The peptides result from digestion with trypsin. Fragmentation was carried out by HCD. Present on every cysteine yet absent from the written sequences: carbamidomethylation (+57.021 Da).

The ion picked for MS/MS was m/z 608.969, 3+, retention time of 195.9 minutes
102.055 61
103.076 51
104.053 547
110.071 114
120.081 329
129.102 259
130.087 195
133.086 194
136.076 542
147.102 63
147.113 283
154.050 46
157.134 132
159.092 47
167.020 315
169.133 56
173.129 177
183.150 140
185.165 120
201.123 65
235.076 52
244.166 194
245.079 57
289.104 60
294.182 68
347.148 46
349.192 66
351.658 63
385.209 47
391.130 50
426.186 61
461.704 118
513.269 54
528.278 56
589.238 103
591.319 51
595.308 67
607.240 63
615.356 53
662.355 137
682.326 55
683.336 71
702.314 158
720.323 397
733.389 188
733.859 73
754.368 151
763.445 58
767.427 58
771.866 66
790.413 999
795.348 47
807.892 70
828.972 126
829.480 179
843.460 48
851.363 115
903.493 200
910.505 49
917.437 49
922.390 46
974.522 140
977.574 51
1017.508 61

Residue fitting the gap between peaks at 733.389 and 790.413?
Between the peaks lies a gap of 57.024, matching glycine (G), for which the residue mass is 57.021.

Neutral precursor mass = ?
1823.885 Da, found by subtracting 1.00728 from the m/z and multiplying the difference by 3.

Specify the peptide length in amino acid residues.
It contains 18 residues.

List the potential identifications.
SM[Oxidation]SSPTIMAIGAAELAMK - 99%

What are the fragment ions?
E immonium 102.06
M immonium 104.05
y1-H2O+ 129.10
y1-NH3+ 130.09
y1+ 147.11
b2+ 235.08
y3+ 349.19
AAEL internal 385.21
b4-H2O+ 391.13
b6-H2O+ 589.24
y5+ 591.32
b6+ 607.24
y6+ 662.36
b7-H2O+ 702.31
b7+ 720.32
y7+ 733.39
y8+ 790.41
b8+ 851.36
y9+ 903.49
b9+ 922.39
y10+ 974.52

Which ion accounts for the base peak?
m/z 790.413 is assigned as y8+, that is, the last 8 residues (GAAELAMK), charge 1+.

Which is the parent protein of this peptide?
3-oxoacyl-[acyl-carrier-protein] synthase, mitochondrial (OXSM, Q9NWU1), residues 114 to 131.

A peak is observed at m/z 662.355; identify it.
The peak at m/z 662.355 is y6+: the last 6 residues (AELAMK), charge 1+.

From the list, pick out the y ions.
y1, y3, y5, y6, y7, y8, y9 and y10.